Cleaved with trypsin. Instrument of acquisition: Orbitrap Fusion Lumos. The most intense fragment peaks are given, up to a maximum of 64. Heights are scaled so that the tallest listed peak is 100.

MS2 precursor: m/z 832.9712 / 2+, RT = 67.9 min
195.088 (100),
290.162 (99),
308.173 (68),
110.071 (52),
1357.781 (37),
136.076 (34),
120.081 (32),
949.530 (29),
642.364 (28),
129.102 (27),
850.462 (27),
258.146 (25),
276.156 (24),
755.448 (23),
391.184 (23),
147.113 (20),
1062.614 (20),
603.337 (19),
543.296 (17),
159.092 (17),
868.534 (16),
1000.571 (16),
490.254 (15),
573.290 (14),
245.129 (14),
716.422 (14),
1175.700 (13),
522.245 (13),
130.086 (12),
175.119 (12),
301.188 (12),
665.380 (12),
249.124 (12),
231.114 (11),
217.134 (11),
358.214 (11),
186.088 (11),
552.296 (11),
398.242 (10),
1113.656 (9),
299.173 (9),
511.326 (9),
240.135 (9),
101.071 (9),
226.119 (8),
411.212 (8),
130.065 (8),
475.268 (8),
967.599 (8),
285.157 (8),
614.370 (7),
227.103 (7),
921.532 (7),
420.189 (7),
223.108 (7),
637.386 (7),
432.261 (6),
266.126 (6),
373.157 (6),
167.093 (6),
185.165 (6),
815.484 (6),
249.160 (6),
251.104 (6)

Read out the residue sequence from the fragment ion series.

For precursor m/z 832.9712 and charge 2+: neutral mass 1663.928 Da.

In the y series, reading runs from the C-terminus and begins at water plus a proton (19.018):
y1 147.113: +128.095 = K
y2 276.156: +129.043 = E
y3 391.184: +115.028 = D
y4 490.254: +99.070 = V
y5 603.337: +113.083 = L/I
y6 716.422: +113.085 = L/I
y7 815.484: +99.062 = V
y9 1000.571: +185.087 = a gap (could be A + N, or G + Q, in either order)
y10 1113.656: +113.085 = L/I
y12 1357.781: +244.125 = a gap (could be F + P, or L/I + M, in either order)
Remaining mass between the last y ion and MH+: 307.15 = an unresolved gap

Reading the b ions from the N-terminus, with a proton (1.007) as the start:
b2 195.088: +194.081 = a gap (could be G + H, in either order)
b3 308.173: +113.085 = L/I
b5 552.296: +244.123 = a gap (could be F + P, or L/I + M, in either order)
b6 665.380: +113.084 = L/I
b8 850.462: +185.082 = a gap (could be A + N, or G + Q, in either order)
b9 949.530: +99.068 = V
b10 1062.614: +113.084 = L/I
b11 1175.700: +113.086 = L/I

Putting the steps together: [gap 194.081]L[gap 244.123]L[gap 185.082]VLLVDEK. This is not a full sequence. L = Leu or Ile.

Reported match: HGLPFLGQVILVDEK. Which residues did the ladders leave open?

The gap of 194.081 is HG, calculated 194.080.
The gap of 244.123 is PF, calculated 244.121.
The gap of 185.082 is GQ, calculated 185.080.
The whole peptide comes to 1663.930 Da, against 1663.928 measured.

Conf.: 0.99
Matched peaks: 101.071 is Imm-Q | 110.071 is Imm-H | 120.081 is Imm-F | 129.102 is y1-H2O | 130.086 is y1-NH3 | 147.113 is y1 | 167.093 is a2 | 186.088 is int. GQ | 195.088 is b2 | 217.134 is int. PF-CO | 245.129 is int. PF | 258.146 is y2-H2O | 276.156 is y2 | 285.157 is int. GQV | 290.162 is b3-H2O | 299.173 is int. LGQ | 308.173 is b3 | 358.214 is int. LPF | 391.184 is y3 | 398.242 is int. LGQV | 475.268 is b9++ | 490.254 is y4 | 543.296 is int. PFLGQ | 552.296 is b5 | 603.337 is y5 | 637.386 is a6 | 642.364 is int. PFLGQV | 665.380 is b6 | 716.422 is y6 | 815.484 is y7 | 850.462 is b8 | 921.532 is a9 | 949.530 is b9 | 1000.571 is y9 | 1062.614 is b10 | 1113.656 is y10 | 1175.700 is b11 | 1357.781 is y12